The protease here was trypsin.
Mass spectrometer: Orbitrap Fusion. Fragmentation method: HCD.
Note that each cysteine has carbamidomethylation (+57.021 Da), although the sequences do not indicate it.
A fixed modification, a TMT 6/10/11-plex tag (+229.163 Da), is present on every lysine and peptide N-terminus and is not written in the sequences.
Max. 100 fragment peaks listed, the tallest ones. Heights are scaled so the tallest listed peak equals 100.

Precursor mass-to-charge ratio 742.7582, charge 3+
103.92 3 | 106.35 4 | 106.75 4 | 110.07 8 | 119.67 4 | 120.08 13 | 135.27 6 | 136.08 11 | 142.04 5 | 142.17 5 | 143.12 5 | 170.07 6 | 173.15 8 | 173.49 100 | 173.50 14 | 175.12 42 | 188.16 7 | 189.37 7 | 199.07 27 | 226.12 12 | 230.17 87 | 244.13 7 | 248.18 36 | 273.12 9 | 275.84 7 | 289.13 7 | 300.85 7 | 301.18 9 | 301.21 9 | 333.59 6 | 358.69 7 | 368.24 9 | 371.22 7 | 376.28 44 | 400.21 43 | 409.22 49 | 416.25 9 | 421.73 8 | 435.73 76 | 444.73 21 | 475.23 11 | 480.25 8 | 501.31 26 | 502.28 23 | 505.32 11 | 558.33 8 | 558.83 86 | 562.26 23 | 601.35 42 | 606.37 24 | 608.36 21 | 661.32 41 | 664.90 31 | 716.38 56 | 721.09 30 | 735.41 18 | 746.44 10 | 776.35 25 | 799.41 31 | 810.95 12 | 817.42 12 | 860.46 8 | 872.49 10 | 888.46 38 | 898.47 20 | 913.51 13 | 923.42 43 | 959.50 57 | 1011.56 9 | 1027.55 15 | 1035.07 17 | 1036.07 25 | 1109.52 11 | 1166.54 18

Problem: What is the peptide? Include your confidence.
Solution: WLKDDVLYETEK
Conf.: 99%

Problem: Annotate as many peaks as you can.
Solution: 136.08 [immonium Y], 230.17 [tag ion], 376.28 [y1], 416.25 [b1], 501.31 [b4 2+], 505.32 [y2], 558.83 [b5 2+], 606.37 [y3], 608.36 [b6 2+], 664.90 [b7 2+], 735.41 [y4], 746.44 [b8 2+], 810.95 [b9 2+], 898.47 [y5]
Likely co-fragmented peptide: GTGGVDTAAVGSVFDVSNADR, charge 3, m/z 742.04; its peaks: 175.12 [y1], 475.23 [y4], 502.28 [b4], 562.26 [y5], 601.35 [b5], 661.32 [y6], 716.38 [b6], 776.35 [y7], 817.42 [b7], 888.46 [b8], 923.42 [y8], 959.50 [b9], 1109.52 [y10], 1166.54 [y11]